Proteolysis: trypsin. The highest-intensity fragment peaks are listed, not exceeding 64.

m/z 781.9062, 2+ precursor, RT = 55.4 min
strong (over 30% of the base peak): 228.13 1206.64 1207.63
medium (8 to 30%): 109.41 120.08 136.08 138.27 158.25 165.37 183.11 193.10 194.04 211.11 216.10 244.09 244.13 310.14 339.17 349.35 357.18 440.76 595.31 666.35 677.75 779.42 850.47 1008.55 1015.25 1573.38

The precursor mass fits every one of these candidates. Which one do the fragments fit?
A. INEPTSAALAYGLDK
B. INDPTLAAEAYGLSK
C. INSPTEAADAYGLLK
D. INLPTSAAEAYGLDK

Best fit: A
For the b and y ions, the match counts are 7 for A, 1 for B, 3 for C and 3 for D.

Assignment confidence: firm
Marked peaks: immonium Y at 136.08; b2-NH3 at 211.11; int NE-CO at 216.10; b2 at 228.13; int NE at 244.09; y2-H2O at 244.13; b3-H2O at 339.17; b3 at 357.18; y5 at 595.31; y6 at 666.35; y7 at 779.42; y8 at 850.47; y12 at 1206.64; y12 isotope at 1207.63